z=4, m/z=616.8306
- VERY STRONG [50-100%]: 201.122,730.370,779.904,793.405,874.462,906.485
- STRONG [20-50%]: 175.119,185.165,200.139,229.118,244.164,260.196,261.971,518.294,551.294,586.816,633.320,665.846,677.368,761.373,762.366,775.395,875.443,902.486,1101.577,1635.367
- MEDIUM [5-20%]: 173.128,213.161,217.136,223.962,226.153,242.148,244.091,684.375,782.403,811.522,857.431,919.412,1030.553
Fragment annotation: 173.128: SI-CO internal | 185.165: IV-CO internal | 200.139: y3-NH3^2 | 201.122: SI internal | 213.161: IV internal | 229.118: VE internal | 244.091: QD internal | 551.294: y9^2 | 586.816: y10^2 | 665.846: y12^2 | 730.370: y13^2 | 775.395: b7-H2O | 779.904: y14^2 | 793.405: b7 | 902.486: y7 | 906.485: b8 | 1030.553: y8 | 1101.577: y9
Assignment: KITTDFSIVESAAAQDEEILRK - 0.90
Bonds covered: 8 of 21
Order taken from the database: K1-S7, S11-A12, D16-K22

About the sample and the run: This one is from Trichoplax sp. H2. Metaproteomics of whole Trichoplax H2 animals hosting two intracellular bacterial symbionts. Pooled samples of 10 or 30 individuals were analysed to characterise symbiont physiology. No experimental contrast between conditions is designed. Sample conditions: material: whole animals. The proteins underwent trypsin digestion. Fragmentation was carried out by HCD, with Q Exactive as the instrument.